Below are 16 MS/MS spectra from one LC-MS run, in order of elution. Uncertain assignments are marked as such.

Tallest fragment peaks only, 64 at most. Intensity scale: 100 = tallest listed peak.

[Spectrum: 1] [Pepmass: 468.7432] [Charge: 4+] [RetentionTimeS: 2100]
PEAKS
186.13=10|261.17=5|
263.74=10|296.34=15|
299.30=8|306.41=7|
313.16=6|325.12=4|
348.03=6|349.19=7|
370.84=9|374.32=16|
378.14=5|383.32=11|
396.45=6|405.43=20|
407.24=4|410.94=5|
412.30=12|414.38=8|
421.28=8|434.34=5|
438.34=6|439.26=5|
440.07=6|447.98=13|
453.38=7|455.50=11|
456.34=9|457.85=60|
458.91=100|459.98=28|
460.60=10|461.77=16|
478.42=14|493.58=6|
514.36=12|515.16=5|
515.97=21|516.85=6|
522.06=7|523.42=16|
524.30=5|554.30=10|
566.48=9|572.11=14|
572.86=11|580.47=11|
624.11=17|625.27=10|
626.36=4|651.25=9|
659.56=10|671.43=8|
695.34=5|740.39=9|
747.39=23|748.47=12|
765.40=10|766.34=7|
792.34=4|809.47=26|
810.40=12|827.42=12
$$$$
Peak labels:
- 296.34: y4++
- 370.84: b7++
- 412.30: b8-H2O++
- 421.28: b8++
- 458.91: y7++
- 478.42: b9++
- 515.97: y8++
- 554.30: b5
- 566.48: y9++ or b15+++
- 624.11: y10++
- 659.56: y11++
- 740.39: b7
- 765.40: y13++
Candidate: FGHLVADTNPVEYRPR with an M+1 precursor (65%) / FGHLVADTN(deam)PVEYRPR (20%) / none of these (15%)
Deamidation and a 13C precursor both add about 1 Da.
Organism: Cutibacterium granulosum

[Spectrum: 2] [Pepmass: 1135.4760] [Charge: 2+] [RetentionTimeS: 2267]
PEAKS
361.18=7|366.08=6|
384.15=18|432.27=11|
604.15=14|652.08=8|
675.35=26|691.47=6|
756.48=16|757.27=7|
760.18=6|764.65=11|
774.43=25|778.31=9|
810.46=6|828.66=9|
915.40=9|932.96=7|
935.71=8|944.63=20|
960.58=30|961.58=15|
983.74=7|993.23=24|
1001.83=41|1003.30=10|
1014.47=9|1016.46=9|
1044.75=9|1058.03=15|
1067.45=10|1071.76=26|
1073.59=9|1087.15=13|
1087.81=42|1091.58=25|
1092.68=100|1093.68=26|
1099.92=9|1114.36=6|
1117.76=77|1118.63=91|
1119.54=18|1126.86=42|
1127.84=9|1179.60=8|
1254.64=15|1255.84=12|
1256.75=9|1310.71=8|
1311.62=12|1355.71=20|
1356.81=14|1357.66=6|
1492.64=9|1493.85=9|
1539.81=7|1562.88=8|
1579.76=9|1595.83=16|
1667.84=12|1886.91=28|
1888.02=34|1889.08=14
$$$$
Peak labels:
- 361.18: y3
- 366.08: b3-H2O
- 384.15: b3
- 432.27: y4
- 604.15: b5
- 675.35: y6
- 691.47: b6
- 756.48: y7-H2O
- 774.43: y7
- 778.31: b7
- 915.40: b8
- 960.58: y8
- 961.58: y8 13C
- 1001.83: y17++
- 1016.46: b9
- 1058.03: y18-H2O++
- 1073.59: y9-H2O
- 1091.58: y9
- 1126.86: precursor-H2O++
- 1179.60: b10
- 1254.64: y10
- 1310.71: b11
- 1355.71: y11
- 1356.81: y11 13C
- 1492.64: y12
- 1579.76: y13
- 1595.83: b13
- 1886.91: y16
- 1888.02: y16 13C
Candidate: HMN(deam)GYSSHTYMWVNEAGER (95%)
Modifications: deamidation on N3; Bonds covered: 13 of 18; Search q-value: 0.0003; Organism: Cutibacterium granulosum

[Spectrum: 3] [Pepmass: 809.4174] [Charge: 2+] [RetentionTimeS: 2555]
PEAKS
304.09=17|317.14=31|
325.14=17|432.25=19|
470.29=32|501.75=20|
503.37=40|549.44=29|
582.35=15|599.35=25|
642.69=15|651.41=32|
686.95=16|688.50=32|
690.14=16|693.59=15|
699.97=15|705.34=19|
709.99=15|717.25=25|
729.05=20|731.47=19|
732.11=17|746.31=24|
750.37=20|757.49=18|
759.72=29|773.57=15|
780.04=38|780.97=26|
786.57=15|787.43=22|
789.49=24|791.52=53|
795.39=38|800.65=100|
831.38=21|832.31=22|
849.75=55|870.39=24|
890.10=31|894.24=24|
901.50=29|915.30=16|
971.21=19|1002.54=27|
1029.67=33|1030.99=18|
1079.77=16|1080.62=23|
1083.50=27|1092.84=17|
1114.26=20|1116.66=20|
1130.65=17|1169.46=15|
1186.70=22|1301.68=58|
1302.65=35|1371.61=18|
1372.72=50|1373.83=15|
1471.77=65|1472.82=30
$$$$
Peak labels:
- 317.14: y3
- 432.25: y4
- 470.29: b4
- 503.37: y5
- 582.35: b5-NH3
- 599.35: b5
- 651.41: b12++
- 686.95: b13++ or y13-H2O++
- 731.47: y14++
- 787.43: b7
- 800.65: precursor-H2O++
- 831.38: y8
- 901.50: b8
- 1002.54: b9
- 1186.70: b11
- 1301.68: b12
- 1302.65: b12 13C
- 1372.72: b13
- 1373.83: b13 13C
- 1471.77: b14
- 1472.82: b14 13C
Candidate: RALEQ(deam)GMNTLADAVK (95%)
Modifications: deamidation on Q5; Bonds covered: 11 of 14; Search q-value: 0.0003; Organism: Cutibacterium granulosum

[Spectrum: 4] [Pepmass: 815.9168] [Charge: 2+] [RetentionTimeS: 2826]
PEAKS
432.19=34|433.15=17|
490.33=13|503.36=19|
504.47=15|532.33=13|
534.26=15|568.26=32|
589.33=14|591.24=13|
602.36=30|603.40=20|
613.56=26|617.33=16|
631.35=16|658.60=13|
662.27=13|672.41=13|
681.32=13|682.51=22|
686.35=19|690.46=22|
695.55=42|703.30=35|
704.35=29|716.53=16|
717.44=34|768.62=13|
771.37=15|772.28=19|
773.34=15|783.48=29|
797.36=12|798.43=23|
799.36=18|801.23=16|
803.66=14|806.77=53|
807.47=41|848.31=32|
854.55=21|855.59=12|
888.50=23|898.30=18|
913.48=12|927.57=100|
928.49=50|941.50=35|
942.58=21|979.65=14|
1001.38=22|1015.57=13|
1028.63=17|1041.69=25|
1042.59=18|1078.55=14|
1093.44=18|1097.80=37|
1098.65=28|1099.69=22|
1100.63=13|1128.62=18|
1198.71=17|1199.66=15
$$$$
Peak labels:
- 432.19: y4
- 532.33: b5
- 589.33: b6
- 602.36: y6
- 686.35: b7-NH3
- 703.30: b7
- 716.53: y14++
- 717.44: y7
- 806.77: precursor-H2O++
- 913.48: b9
- 927.57: y9
- 928.49: y9 13C
- 1028.63: b10
- 1041.69: y10
- 1042.59: y10 13C
- 1098.65: y11
- 1099.69: y11 13C
- 1198.71: b12
- 1199.66: b12 13C
Candidate: VVDAM(ox)GNPIDGLGEVK with an M+1 precursor (99%)
Modifications: oxidation on M5; Bonds covered: 7 of 15; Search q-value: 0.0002; Organism: Cutibacterium granulosum

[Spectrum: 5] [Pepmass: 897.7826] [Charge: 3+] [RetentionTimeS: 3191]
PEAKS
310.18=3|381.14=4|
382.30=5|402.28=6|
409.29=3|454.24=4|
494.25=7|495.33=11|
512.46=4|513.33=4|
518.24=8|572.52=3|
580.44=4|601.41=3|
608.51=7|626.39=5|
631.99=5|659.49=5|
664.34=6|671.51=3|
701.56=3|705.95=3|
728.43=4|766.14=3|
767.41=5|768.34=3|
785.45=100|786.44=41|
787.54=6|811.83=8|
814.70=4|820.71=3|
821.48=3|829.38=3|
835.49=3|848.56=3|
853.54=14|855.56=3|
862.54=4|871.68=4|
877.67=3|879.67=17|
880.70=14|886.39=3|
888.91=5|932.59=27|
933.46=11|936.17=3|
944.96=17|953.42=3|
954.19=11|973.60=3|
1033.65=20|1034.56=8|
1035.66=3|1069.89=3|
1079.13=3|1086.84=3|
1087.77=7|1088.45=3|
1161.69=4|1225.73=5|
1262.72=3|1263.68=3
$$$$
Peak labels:
- 402.28: y4
- 518.24: b5
- 601.41: y6
- 631.99: y12++
- 664.34: b12++
- 728.43: b7
- 767.41: y8-H2O
- 768.34: y8-H2O 13C
- 785.45: y8
- 786.44: y8 13C
- 829.38: b15++
- 879.67: b16++
- 932.59: y9
- 933.46: y9 13C
- 1033.65: y10
- 1034.56: y10 13C
- 1161.69: y11
- 1262.72: y12
- 1263.68: y12 13C
Candidate: LEAGM(ox)PLYGHELTTQTFPSQAGLGR with an M+1 precursor (90%)
Modifications: oxidation on M5; Bonds covered: 10 of 24; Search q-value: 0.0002; Organism: Cutibacterium granulosum

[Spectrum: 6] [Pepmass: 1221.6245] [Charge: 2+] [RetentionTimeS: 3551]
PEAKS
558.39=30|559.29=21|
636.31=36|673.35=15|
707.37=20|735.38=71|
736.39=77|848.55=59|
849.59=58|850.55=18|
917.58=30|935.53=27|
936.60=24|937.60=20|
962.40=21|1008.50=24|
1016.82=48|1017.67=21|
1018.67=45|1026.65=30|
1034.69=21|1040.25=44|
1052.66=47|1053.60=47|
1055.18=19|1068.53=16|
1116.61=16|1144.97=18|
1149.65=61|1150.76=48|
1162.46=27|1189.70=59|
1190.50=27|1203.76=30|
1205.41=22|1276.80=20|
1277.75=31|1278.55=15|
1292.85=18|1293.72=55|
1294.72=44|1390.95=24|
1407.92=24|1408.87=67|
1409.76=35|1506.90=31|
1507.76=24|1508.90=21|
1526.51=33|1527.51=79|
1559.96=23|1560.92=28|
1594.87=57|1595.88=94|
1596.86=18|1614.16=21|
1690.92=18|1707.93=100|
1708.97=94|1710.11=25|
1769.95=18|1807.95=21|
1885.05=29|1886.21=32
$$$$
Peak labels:
- 558.39: y5
- 636.31: b6
- 673.35: y6
- 707.37: a7
- 735.38: b7
- 848.55: b8
- 917.58: b9-H2O
- 935.53: b9
- 1034.69: b10
- 1052.66: y9
- 1149.65: b11
- 1150.76: b11 13C
- 1277.75: b12
- 1278.55: b12 13C
- 1293.72: y11
- 1294.72: y11 13C
- 1390.95: b13
- 1408.87: y12
- 1409.76: y12 13C
- 1594.87: y14
- 1690.92: y15-NH3
- 1707.93: y15
- 1708.97: y15 13C
- 1769.95: b16
- 1885.05: b17
- 1886.21: b17 13C
Candidate: NLAEAHVLSVDQLN(deam)TYDVVNAR (95%)
Modifications: deamidation on N14; Bonds covered: 10 of 21; Organism: Cutibacterium granulosum

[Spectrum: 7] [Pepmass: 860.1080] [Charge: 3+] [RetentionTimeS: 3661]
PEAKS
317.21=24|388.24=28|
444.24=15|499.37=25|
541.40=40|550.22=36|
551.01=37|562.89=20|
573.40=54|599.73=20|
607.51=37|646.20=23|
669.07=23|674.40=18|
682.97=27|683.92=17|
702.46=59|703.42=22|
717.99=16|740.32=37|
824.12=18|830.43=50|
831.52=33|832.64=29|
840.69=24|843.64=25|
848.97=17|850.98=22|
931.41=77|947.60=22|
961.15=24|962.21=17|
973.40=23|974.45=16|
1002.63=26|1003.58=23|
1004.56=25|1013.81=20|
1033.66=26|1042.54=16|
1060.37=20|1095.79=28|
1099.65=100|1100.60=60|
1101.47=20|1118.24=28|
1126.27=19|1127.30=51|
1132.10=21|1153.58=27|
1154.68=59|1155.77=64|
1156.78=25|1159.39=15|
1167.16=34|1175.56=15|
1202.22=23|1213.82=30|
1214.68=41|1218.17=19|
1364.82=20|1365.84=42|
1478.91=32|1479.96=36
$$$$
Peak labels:
- 317.21: y3
- 388.24: y4
- 573.40: y6
- 682.97: b12++
- 702.46: y7
- 703.42: y7 13C
- 740.32: b13++
- 830.43: y8
- 831.52: y8 13C
- 931.41: y9
- 1002.63: y10
- 1099.65: y11
- 1100.60: y11 13C
- 1118.24: y21-H2O++
- 1127.30: y21++
- 1167.16: b22++
- 1214.68: y12
- 1364.82: b12
- 1479.96: b13
Candidate: LLVPAMHTAMWLN(deam)PATQENAAAAR (75%) / LLVPAMHTAMWLNPATQENAAAAR with an M+1 precursor (15%)
Deamidation and a 13C precursor both add about 1 Da.
Organism: Cutibacterium granulosum

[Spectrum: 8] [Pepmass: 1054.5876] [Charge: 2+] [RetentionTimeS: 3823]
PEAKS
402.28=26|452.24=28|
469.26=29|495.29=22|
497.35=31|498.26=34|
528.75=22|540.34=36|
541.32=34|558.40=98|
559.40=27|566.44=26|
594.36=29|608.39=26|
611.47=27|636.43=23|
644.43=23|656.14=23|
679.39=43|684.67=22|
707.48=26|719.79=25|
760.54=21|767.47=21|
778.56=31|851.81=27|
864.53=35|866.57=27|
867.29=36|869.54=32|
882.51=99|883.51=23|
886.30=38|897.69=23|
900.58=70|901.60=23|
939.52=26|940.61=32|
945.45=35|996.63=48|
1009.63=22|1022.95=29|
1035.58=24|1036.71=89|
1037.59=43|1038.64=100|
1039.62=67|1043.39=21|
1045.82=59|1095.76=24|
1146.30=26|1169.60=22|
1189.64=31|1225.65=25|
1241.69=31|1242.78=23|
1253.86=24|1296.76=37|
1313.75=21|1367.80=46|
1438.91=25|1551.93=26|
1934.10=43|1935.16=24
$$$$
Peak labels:
- 452.24: b5-NH3
- 469.26: b5
- 540.34: b6
- 558.40: y4
- 559.40: y4 13C
- 636.43: b7-NH3
- 707.48: b8-NH3
- 767.47: a9
- 778.56: b9-NH3
- 866.57: b10
- 886.30: y8
- 939.52: y9-H2O
- 1035.58: b12-NH3
- 1038.64: y10-H2O
- 1039.62: y10-H2O 13C
- 1045.82: precursor-H2O++
- 1225.65: y12-NH3
- 1313.75: y13
- 1438.91: y15-NH3
- 1551.93: y16-NH3
- 1934.10: b21
- 1935.16: b21 13C
Candidate: VAALNALAAAADVAGGVN(deam)NIRR (85%) / none of these (15%)
Modifications: deamidation on N18; Bonds covered: 7 of 21; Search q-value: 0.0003; Organism: Cutibacterium granulosum

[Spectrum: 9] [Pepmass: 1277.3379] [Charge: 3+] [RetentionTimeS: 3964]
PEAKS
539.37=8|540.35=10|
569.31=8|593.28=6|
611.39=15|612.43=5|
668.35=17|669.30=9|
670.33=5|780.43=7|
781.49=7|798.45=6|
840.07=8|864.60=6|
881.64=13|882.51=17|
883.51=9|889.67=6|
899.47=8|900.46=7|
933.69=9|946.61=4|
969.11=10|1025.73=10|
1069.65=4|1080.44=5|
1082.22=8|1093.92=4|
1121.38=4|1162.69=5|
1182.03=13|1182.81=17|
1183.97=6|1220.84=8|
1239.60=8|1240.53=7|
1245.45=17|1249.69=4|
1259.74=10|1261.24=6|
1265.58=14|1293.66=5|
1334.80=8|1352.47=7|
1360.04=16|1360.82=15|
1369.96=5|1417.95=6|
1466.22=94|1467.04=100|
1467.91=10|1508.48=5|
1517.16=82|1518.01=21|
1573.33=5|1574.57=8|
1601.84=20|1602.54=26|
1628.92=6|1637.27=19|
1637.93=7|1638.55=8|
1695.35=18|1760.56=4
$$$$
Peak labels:
- 539.37: b5-H2O
- 540.35: b5-NH3
- 593.28: y5-NH3
- 611.39: b6-NH3 or b12-H2O++
- 668.35: b7-NH3
- 669.30: b7-NH3 13C
- 780.43: b8-H2O
- 798.45: b8
- 881.64: y8
- 882.51: b9-NH3
- 883.51: b9-NH3 13C
- 899.47: b9
- 933.69: y17++
- 969.11: y18++
- 1025.73: y19++
- 1082.22: y20++
- 1162.69: y11
- 1182.03: y22++
- 1239.60: b12
- 1240.53: b12 13C
- 1352.47: b13
- 1360.04: y25++
- 1466.22: y27++
- 1517.16: y28++
- 1573.33: y29++
- 1601.84: y30++ or b31-H2O++
- 1637.27: y31++
- 1695.35: y32++
Candidate: QAIEDAGLTPDQIDTVIIASVSHHRPSPSLATYVAR(cit) (45%) / QAIEDAGLTPDQIDTVIIASVSHHR(cit)PSPSLATYVAR (35%) / none of these (20%)
Positional isomers that this scan does not fully resolve.

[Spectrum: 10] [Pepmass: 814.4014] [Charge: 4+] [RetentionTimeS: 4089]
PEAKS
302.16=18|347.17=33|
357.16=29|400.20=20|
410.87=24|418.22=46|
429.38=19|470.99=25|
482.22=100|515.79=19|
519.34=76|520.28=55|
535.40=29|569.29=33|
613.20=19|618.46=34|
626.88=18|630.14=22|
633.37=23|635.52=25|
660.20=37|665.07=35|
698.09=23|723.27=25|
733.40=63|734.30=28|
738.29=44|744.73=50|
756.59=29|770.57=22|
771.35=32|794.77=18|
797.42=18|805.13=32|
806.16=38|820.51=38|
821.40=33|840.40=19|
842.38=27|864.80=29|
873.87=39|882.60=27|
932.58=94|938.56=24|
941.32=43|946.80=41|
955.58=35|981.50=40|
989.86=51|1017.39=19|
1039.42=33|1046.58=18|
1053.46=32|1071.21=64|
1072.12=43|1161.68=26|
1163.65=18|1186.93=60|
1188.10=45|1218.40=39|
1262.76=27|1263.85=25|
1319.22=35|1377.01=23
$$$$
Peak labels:
- 347.17: y3
- 357.16: b3
- 400.20: y4-H2O or a4
- 410.87: y8++
- 418.22: y4
- 519.34: y5
- 618.46: y6
- 733.40: y7
- 734.30: y7 13C
- 820.51: y8 or y16++
- 946.80: b27+++
- 1161.68: b22++
- 1218.40: b23++
- 1319.22: b25++
Candidate: GWLAGYTDVSHDVITHVN(deam)ALGNLSDVTADGR (50%) / GWLAGYTDVSHDVITHVNALGN(deam)LSDVTADGR (20%) / none of these (30%)
Positional isomers that this scan does not fully resolve.

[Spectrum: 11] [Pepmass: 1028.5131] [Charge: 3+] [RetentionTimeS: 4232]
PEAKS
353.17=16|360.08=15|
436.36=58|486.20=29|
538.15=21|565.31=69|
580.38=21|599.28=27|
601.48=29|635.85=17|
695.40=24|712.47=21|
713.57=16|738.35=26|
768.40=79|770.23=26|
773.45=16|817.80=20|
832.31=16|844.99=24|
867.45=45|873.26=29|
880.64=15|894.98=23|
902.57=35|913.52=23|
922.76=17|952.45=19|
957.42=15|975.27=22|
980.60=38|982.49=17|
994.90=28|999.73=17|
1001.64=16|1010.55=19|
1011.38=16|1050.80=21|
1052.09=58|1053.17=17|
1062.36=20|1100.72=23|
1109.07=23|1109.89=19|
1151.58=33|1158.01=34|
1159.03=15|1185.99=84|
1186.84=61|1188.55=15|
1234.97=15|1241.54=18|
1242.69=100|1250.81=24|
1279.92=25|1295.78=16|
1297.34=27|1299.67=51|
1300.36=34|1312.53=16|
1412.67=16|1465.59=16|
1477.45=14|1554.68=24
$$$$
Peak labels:
- 360.08: y3
- 486.20: b4
- 599.28: b5
- 635.85: y10++
- 712.47: b6
- 844.99: y14++
- 902.57: y7
- 952.45: y25+++
- 982.49: b9
- 1100.72: y19++
- 1158.01: y20++
- 1185.99: y21++
- 1242.69: y22++
- 1295.78: b12
- 1299.67: y23++
- 1312.53: b23++
Candidate: LDQELIGNVSILVN(deam)STDRPDQWEVQGR with an M+1 precursor (50%) / LDQELIGN(deam)VSILVN(deam)STDRPDQWEVQGR (35%) / none of these (15%)

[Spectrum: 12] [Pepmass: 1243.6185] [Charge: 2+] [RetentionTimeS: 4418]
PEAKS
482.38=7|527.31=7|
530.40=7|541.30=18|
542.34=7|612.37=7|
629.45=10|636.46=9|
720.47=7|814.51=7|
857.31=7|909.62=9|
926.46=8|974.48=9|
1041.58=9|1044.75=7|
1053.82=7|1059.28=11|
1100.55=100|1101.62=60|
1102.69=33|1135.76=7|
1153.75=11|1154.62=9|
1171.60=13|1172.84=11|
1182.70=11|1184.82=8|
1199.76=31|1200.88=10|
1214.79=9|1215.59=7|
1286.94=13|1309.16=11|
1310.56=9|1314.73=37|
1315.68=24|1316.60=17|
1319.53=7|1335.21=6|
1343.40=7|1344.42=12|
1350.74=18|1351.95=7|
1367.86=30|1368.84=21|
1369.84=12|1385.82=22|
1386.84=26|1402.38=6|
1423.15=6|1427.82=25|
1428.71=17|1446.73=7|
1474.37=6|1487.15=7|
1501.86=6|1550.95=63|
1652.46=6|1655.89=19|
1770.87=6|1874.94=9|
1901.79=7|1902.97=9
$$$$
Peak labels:
- 541.30: y5
- 542.34: y5 13C
- 612.37: y6
- 814.51: b8-NH3
- 1041.58: b10-H2O
- 1100.55: y10
- 1101.62: y10 13C
- 1182.70: y11-NH3
- 1199.76: y11
- 1200.88: y11 13C
- 1314.73: y12
- 1315.68: y12 13C
- 1386.84: b13
- 1427.82: y13
- 1428.71: y13 13C
- 1655.89: y15
- 1770.87: y16
- 1874.94: b17
- 1901.79: y17
- 1902.97: y17 13C
Candidate: TTILGVMN(deam)EVIDVPDEM(ox)APTAPR (85%) / none of these (15%)
Modifications: deamidation on N8 and oxidation on M17; Bonds covered: 9 of 22; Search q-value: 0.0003; Organism: Cutibacterium granulosum

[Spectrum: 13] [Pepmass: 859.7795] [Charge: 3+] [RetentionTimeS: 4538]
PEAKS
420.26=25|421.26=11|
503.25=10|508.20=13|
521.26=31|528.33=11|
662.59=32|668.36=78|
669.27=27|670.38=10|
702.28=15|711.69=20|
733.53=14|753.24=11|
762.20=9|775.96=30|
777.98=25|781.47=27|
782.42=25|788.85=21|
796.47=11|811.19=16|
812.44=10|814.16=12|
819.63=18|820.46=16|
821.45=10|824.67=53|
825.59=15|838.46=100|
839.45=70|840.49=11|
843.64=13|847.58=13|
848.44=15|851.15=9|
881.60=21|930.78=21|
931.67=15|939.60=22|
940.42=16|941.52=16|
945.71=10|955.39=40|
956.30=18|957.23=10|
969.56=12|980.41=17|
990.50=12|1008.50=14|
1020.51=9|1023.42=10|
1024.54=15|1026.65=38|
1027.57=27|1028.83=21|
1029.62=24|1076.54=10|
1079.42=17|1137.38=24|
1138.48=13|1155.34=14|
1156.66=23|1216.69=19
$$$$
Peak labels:
- 420.26: y4
- 503.25: y5-H2O
- 521.26: y5
- 662.59: b12++
- 668.36: y6
- 669.27: y6 13C
- 781.47: y7
- 838.46: y8
- 839.45: y8 13C
- 939.60: y9
- 940.42: y9 13C
- 955.39: b18++
- 969.56: y19++
- 1008.50: y10-H2O
- 1024.54: b9 or y20-H2O++
- 1026.65: y10
- 1027.57: y10 13C
- 1137.38: b21++
Candidate: N(deam)LPWKDLGVDIAVESTGLFTDGTK (55%) / NLPWKDLGVDIAVESTGLFTDGTK with an M+1 precursor (35%)
Deamidation and a 13C precursor both add about 1 Da.
Organism: Cutibacterium granulosum

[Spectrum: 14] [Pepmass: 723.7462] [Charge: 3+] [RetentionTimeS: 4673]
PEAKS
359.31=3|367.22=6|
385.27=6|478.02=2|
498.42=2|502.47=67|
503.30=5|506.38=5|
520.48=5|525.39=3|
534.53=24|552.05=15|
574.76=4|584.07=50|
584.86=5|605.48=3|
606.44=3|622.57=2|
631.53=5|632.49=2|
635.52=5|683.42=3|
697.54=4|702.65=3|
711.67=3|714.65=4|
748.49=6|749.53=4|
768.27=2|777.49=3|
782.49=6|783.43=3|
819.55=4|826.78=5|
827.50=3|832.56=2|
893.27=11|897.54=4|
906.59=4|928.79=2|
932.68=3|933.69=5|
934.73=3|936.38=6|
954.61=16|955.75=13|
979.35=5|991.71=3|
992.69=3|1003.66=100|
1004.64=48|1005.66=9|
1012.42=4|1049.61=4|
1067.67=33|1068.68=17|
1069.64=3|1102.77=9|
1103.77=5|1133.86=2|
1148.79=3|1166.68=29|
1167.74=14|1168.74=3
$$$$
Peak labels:
- 359.31: y3
- 385.27: b4
- 502.47: y9++
- 506.38: y4
- 534.53: b12++
- 552.05: y10++
- 584.07: b13++
- 635.52: y5
- 748.49: y6
- 749.53: y6 13C
- 819.55: y7
- 832.56: b18++
- 893.27: y18++
- 897.54: b10
- 906.59: y8
- 954.61: b11
- 1003.66: y9
- 1004.64: y9 13C
- 1049.61: b12-H2O
- 1067.67: b12
- 1068.68: b12 13C
- 1102.77: y10
- 1103.77: y10 13C
- 1166.68: b13
- 1167.74: b13 13C
Candidate: LVTAPTN(deam)GAAGIVPSALEFVLK (85%) / none of these (15%)
Modifications: deamidation on N7; Bonds covered: 11 of 21; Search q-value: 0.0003; Organism: Cutibacterium granulosum

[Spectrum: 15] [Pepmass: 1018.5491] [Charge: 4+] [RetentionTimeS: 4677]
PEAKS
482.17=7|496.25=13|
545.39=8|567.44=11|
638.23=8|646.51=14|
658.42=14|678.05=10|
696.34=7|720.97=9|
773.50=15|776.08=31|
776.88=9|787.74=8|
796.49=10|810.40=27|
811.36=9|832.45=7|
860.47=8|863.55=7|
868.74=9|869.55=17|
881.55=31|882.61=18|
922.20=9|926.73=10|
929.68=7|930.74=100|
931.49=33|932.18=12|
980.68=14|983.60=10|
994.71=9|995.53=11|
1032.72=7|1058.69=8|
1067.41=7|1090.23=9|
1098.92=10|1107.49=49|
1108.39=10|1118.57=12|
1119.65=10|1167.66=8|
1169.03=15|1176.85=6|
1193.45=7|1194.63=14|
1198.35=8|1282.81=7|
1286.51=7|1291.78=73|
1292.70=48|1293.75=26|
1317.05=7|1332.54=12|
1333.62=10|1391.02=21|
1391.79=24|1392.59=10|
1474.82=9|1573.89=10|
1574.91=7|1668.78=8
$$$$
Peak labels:
- 496.25: y3
- 567.44: y4
- 638.23: y5
- 646.51: y12++
- 720.97: b14++
- 810.40: y7
- 811.36: y7 13C
- 863.55: y8-H2O
- 869.55: b17++
- 881.55: y8
- 882.61: y8 13C
- 994.71: y9
- 1107.49: y10
- 1108.39: y10 13C
- 1167.66: y22++
- 1176.85: y11-H2O
- 1194.63: y11
- 1282.81: b12
- 1291.78: y12
- 1292.70: y12 13C
- 1332.54: b26-H2O++
- 1391.02: b27++ or y13
Candidate: LRPPFPAVAGLYASPTVINNVESISSVPSILAN(deam)GAAWYK (75%) / none of these (25%)

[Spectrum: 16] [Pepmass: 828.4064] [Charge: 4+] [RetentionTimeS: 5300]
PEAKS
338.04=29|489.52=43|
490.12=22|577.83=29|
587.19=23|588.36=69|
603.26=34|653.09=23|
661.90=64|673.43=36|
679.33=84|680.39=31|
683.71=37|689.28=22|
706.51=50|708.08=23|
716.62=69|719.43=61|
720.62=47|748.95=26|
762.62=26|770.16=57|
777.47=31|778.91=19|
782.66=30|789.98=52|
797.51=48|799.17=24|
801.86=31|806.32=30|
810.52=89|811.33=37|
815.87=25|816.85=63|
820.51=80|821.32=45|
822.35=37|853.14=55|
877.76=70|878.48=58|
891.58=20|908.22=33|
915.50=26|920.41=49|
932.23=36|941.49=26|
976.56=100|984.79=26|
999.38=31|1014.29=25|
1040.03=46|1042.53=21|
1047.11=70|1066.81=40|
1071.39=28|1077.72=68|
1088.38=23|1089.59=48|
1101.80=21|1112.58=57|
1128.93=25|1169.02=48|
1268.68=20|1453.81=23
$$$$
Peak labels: nothing assigned
Candidate: no reliable match

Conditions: The sample comes from Cutibacterium granulosum DSM 20700. Protease: trypsin. The spectra come from Orbitrap Fusion Lumos, and fragmentation was by CID. The fragment scans are low resolution (about ±0.5 m/z).